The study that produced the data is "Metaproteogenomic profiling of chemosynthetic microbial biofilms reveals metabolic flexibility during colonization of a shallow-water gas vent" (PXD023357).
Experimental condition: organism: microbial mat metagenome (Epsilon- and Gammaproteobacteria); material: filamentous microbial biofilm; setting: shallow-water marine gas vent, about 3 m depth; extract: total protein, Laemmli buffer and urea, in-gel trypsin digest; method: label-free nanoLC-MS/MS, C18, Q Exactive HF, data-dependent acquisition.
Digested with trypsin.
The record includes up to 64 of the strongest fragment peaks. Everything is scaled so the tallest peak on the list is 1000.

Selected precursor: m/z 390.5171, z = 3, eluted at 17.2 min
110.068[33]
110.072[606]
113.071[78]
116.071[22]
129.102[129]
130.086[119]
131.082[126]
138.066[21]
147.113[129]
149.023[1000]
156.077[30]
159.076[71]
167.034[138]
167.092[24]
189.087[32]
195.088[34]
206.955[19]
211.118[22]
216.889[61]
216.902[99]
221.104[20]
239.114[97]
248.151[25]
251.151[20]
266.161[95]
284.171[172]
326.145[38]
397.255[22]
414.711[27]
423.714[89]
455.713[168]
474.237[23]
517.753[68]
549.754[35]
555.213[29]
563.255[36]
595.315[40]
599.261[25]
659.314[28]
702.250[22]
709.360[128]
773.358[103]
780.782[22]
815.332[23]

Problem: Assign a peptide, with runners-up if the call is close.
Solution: ASTHNDM(ox)IHK, probability 0.99

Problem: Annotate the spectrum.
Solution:
  110.072 imm(H)
  129.102 y1-H2O
  130.086 y1-NH3
  131.082 a2
  147.113 y1
  159.076 b2
  266.161 y2-H2O
  284.171 y2
  326.145 int STH
  397.255 y3
  423.714 y7-CH4SO++
  455.713 y7++
  517.753 y9-CH4SO++
  549.754 y9++
  595.315 y5-CH4SO
  659.314 y5
  709.360 y6-CH4SO
  773.358 y6

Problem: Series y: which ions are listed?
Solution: y1, y2, y3, y5, y6, y7 and y9.

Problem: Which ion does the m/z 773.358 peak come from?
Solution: The ion at m/z 773.358 is y6, corresponding to the last 6 residues (NDMIHK), charge 1+.

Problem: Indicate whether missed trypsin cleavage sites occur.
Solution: Missed sites: 0.

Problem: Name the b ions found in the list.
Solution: b2.